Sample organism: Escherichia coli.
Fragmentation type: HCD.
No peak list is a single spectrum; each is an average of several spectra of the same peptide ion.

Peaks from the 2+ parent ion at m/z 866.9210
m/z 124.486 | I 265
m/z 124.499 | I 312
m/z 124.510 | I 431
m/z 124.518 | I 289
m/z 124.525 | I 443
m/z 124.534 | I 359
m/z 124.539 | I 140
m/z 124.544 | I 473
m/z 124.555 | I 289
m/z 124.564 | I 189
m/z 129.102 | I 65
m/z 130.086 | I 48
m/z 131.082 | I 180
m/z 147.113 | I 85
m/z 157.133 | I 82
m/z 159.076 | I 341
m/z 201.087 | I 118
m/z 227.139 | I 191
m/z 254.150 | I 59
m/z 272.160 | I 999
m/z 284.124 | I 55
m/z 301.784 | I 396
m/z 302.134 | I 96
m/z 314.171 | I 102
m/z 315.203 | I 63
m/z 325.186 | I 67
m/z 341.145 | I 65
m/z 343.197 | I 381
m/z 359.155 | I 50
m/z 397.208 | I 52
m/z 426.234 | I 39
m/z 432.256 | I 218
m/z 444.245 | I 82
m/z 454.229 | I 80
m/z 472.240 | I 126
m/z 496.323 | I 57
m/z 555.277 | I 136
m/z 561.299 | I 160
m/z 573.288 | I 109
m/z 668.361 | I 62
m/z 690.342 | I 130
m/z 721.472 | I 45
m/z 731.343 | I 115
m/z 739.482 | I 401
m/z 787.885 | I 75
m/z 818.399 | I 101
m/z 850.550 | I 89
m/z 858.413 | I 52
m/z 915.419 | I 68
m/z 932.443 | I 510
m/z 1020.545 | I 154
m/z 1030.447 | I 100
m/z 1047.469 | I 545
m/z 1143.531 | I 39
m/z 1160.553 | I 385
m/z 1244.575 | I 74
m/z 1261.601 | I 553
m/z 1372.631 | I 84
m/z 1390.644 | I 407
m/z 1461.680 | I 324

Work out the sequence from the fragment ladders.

The 2+ precursor ion, m/z 866.9210, has neutral mass 1731.827 Da.

y ladder as read from the C-terminus, with water plus a proton (19.018) as the base:
y1 147.113: +128.095 = K
y3 432.256: +285.143 = possibly E + R, or V + W
y4 561.299: +129.043 = E
y5 690.342: +129.043 = E
y6 818.399: +128.057 = Q
y7 932.443: +114.044 = N
y8 1047.469: +115.026 = D
y9 1160.553: +113.084 = L/I
y10 1261.601: +101.048 = T
y11 1390.644: +129.043 = E
y12 1461.680: +71.036 = A
From: last y ion; to: whole peptide (MH+); difference: 271.15 = a gap of unknown composition

Take a proton (1.007) as the start and read the b series from the N-terminus:
b2 159.076: +158.069 = possibly A + S, or G + T
b3 272.160: +113.084 = L/I
b4 343.197: +71.037 = A
b5 472.240: +129.043 = E
b6 573.288: +101.048 = T

Combined: (158.069 Da)LAETLDNQEE(285.143 Da)K. These steps give only the mass of each gap. Any L could be I.

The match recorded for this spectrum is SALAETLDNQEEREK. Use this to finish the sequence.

Gap 158.069 -> SA (158.069)
Gap 285.143 -> RE (285.144)
Whole peptide: calculated 1731.828 Da, measured 1731.827.

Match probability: 0.99
Marked peaks: 129.10: y1-18, 130.09: y1-17, 131.08: a2, 147.11: y1, 159.08: b2, 201.09: int. AE, 254.15: b3-18, 272.16: b3, 284.12: int. AET-18, 302.13: int. AET, 314.17: int. LAE, 315.20: a4, 325.19: b4-18, 343.20: b4, 432.26: y3, 444.25: a5, 454.23: b5-18, 472.24: b5, 555.28: b6-18, 561.30: y4, 573.29: b6, 668.36: b7-18, 690.34: y5, 731.34: y12^2, 787.89: y13^2, 818.40: y6, 858.41: parent-17^2, 932.44: y7, 1030.45: y8-17, 1047.47: y8, 1143.53: y9-17, 1160.55: y9, 1244.58: y10-17, 1261.60: y10, 1372.63: y11-18, 1390.64: y11, 1461.68: y12